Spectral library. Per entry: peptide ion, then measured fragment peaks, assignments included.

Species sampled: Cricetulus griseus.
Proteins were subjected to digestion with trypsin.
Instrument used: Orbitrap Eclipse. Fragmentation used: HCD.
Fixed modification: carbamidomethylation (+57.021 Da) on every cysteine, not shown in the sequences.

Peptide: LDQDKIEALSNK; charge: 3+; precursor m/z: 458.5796
```text
147.112 : 31 y1
158.092 : 12
159.112 : 100
165.102 : 27
175.119 : 50
183.113 : 14
187.108 : 46
199.180 : 57
201.123 : 24 a2
215.113 : 15
216.097 : 12
227.175 : 29
229.118 : 17 b2
261.155 : 12 y2
348.186 : 24 y3
365.233 : 45
377.203 : 38
388.230 : 12
423.273 : 14
441.286 : 12
477.262 : 14
501.317 : 24
532.310 : 18 y5
534.286 : 24
559.323 : 14
560.307 : 22
564.310 : 21 y10-H2O 2+
564.799 : 31 y10-NH3 2+
605.787 : 20
614.297 : 55
616.363 : 60
622.310 : 13 y11-NH3 2+
630.826 : 51 y11 2+
661.351 : 23 y6
689.354 : 61
729.464 : 85
753.399 : 46
774.436 : 13 y7
802.442 : 17
852.472 : 15
```
How sure: firm, 99%